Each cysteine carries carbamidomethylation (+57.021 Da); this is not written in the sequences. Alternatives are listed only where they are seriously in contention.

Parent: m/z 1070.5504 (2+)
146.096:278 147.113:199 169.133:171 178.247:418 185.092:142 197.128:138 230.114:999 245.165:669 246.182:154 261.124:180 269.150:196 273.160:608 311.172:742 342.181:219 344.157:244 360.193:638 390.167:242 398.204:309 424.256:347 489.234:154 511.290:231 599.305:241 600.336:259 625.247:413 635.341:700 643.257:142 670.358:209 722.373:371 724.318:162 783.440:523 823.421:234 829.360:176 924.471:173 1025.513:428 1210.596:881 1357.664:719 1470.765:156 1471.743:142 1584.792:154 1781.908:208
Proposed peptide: (+26)-VFSPVNLFGQTTTSPYEVK
Confidence: high, 85%
Modified residues: an acetaldehyde adduct on the N-terminus; Calculated monoisotopic mass: 2139.0888 Da; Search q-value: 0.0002; Order not fixed by the main ion series: V1-F2, P4-V5, G9-Q10, P15-E17
Identified fragments: 147.11 -> y1+ | 169.13 -> internal PV-CO | 185.09 -> internal SP | 197.13 -> internal PV | 230.11 -> internal QT | 245.17 -> a2+ | 246.18 -> y2+ | 261.12 -> internal PY | 273.16 -> b2+ | 311.17 -> internal PVN | 342.18 -> b3-H2O+ | 360.19 -> b3+ | 390.17 -> internal PYE | 398.20 -> internal SPVN | 424.26 -> internal PVNL | 489.23 -> internal PYEV | 635.34 -> y5+ | 670.36 -> b6+ | 722.37 -> y6+ | 783.44 -> b7+ | 823.42 -> y7+ | 924.47 -> y8+ | 1025.51 -> y9+ | 1210.60 -> y11+ | 1357.66 -> y12+ | 1584.79 -> y14+

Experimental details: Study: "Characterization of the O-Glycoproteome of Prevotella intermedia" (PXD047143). Species sampled: Prevotella intermedia ATCC 25611 = DSM 20706. Sample conditions: strain: ATCC 25611. Proteins were proteolysed with trypsin. What were the spectra measured on? Orbitrap Fusion Lumos.